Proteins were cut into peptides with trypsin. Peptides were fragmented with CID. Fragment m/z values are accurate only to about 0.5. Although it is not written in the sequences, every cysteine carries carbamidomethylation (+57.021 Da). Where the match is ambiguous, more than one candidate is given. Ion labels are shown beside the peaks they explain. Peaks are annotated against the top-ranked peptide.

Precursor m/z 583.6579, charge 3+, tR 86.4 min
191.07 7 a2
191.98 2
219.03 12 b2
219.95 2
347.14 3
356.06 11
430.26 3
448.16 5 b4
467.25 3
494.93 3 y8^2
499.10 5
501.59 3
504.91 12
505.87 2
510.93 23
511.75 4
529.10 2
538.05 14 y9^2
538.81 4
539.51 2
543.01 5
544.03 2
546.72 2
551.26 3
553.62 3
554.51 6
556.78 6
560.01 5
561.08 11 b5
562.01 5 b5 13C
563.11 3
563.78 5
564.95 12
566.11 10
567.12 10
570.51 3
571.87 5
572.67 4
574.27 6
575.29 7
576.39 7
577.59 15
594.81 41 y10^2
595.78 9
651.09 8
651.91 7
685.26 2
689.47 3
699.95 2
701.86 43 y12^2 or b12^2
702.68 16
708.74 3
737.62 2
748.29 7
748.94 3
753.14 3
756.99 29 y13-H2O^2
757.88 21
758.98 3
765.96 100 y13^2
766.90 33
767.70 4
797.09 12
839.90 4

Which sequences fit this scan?
AFQTILSEIYHVISK, 99%